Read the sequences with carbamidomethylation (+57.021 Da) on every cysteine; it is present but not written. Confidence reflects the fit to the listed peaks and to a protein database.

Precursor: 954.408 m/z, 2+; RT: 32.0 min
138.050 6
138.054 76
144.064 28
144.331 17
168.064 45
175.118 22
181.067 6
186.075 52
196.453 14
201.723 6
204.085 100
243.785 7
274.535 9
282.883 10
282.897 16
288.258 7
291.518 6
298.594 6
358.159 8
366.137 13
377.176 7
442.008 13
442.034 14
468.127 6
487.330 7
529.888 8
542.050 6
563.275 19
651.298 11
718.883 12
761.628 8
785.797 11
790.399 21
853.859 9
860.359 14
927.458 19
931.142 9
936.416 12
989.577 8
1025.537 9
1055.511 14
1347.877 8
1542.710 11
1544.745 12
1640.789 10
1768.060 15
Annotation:
175.118: y1+ +R
377.176: y3+ +SD
563.275: y5+ +SV
790.399: y8+ +GGL
927.458: y9+ +H
1055.511: y10+ +Q
651.298: y12++ +MD
860.359: y16++
First choice: STSSEDMDQHGGLSVSDR (90%)
Modifications: none
Formula: C73H118N24O34S
Calculated mass: 1906.7963 Da
Protein: LIM domain and actin-binding protein 1-like (LOC115584052, A0A671YEX2)
Order not fixed by the main ion series: S1-T2, S3-D6, M7-D8, G11-L13, S14-V15, S16-D17

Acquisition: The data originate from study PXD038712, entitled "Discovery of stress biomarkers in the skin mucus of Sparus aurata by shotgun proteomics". Biological source: Sparus aurata. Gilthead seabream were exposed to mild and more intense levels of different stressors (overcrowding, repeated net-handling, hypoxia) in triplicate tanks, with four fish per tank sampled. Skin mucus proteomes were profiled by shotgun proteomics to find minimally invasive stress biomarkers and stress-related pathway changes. Experimental condition: material: skin mucus; treatment: hypoxia. The enzyme used for digestion was trypsin. The data come from Q Exactive.